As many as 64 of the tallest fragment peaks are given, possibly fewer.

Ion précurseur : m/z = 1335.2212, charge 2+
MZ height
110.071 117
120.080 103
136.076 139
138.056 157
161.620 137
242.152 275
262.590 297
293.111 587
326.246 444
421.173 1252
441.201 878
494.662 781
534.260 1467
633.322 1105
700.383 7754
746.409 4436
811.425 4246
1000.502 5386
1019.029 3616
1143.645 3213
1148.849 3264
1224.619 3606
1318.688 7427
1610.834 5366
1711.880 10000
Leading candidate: LVYEQLLVTLQQQLGDQPDEVLK (confidence 90%)
Molecular formula: C120H197N29O39 | Intensity explained: 66% | Protein match: Putative activating signal cointegrator 1 complex subunit 3 family 1 ASCC3L1 (BN1205_063760, A0A125YK31) | Protein's organism: Toxoplasma gondii | Measured neutral mass: 2668.428 Da | Order not fixed by the main ion series: L1-Q5, L7-V8, L10-L14, G15-Q17, P18-K23
Ion assignments: 1711.88 (y15) | 700.38 (y6) | 1000.50 (y9) | 1610.83 (y14) | 746.41 (b6) | 811.43 (y7-NH3) | 1224.62 (y11-NH3) | 421.17 (int(YEQ)) | 633.32 (b5) | 293.11 (int(YE)) | 136.08 (imm Y)

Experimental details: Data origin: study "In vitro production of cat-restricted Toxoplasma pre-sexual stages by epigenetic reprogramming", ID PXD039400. The study covers Homo sapiens and Toxoplasma gondii RH. Sample conditions: strain: RH AP2XII-1 mAID / AP2XI-2 mAID; material: infected human foreskin fibroblast cells; genotype: AP2XII-1 and AP2XI-2 conditional double knockdown (auxin-inducible degron); treatment: indole-3-acetic acid (AP2 depletion); time: 48 h; medium: DMEM with 10% fetal bovine serum. Proteins were subjected to digestion with trypsin. What were the spectra measured on? Q Exactive HF.